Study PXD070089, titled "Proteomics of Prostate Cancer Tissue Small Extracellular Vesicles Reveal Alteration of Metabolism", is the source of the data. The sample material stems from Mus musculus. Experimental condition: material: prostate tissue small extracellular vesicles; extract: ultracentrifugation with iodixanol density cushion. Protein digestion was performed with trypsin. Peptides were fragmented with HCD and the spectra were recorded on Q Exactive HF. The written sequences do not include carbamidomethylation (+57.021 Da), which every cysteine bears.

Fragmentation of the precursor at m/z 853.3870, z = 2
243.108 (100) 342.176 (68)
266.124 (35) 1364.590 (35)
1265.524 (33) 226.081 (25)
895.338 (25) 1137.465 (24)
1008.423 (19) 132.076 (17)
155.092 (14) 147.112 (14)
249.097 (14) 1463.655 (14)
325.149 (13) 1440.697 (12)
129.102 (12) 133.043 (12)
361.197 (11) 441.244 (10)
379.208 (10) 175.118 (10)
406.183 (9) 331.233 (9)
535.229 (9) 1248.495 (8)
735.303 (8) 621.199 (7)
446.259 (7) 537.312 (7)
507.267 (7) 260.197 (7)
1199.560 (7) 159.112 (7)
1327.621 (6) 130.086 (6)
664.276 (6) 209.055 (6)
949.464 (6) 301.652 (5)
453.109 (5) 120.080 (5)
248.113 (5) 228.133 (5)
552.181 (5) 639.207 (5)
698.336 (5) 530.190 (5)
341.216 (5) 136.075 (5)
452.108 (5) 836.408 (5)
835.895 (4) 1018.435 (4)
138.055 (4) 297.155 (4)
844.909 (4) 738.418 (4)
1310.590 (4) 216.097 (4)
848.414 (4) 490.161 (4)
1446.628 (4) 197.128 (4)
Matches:
- NQVVQEICAEEACR, 0.99
PTMs: only the fixed ones; Calculated mass: 1704.7560 Da; Error: +2.0 ppm; Bond coverage: 11 of 13; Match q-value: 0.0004; Species: Mus musculus; Precursor neutral mass: 1704.759 Da; Residues whose order the peaks leave open: N1-Q2, A12-C13
Peaks accounted for: 243.108 is b2, 342.176 is b3, 1364.590 is y11, 1265.524 is y10, 226.081 is b2-NH3, 895.338 is y7, 1137.465 is y9, 1008.423 is y8, 1463.655 is y12, 325.149 is b3-NH3, 133.043 is imm. C(cam), 441.244 is b4, 175.118 is y1, 406.183 is y3, 535.229 is y4, 1248.495 is y10-NH3, 735.303 is y6, 664.276 is y5, 228.133 is QV internal, 698.336 is b6, 490.161 is CAEE internal, 1446.628 is y12-NH3
Probable second peptide in the scan: HQIQSYTCEIDALK, charge 2, m/z 853.42; its peaks: 147.112 is y1, 260.197 is y2, 266.124 is b2, 331.233 is y3, 379.208 is b3, 446.259 is y4, 507.267 is b4, 848.414 is y7, 949.464 is y8, 1018.435 is b8, 1199.560 is y10, 1327.621 is y11, 1440.697 is y12